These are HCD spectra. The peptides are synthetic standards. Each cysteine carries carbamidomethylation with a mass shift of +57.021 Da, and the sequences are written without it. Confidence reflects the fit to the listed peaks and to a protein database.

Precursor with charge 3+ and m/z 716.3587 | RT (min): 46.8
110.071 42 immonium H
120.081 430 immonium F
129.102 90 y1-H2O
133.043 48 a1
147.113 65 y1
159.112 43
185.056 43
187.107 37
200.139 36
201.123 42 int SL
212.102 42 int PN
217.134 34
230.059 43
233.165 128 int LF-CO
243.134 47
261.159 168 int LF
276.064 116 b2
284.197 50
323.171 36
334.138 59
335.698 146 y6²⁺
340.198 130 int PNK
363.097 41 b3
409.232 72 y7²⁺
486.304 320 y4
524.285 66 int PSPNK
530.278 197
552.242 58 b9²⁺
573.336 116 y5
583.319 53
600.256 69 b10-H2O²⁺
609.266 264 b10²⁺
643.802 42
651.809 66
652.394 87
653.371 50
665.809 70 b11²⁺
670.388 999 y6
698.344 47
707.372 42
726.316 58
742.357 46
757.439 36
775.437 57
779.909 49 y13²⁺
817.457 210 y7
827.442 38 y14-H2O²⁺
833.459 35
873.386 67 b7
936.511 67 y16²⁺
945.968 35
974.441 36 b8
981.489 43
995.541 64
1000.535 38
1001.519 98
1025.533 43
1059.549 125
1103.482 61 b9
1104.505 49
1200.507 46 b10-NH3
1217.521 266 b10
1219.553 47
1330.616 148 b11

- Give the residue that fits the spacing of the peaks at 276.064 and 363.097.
  Taking the difference yields 87.033, in agreement with serine (S), residue mass 87.032.

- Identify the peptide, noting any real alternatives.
  CDSLLHFTENLFPSPNKK (confident, 99%)

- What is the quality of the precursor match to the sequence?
  The deviation from the calculated m/z of 716.3579 is +1.2 ppm.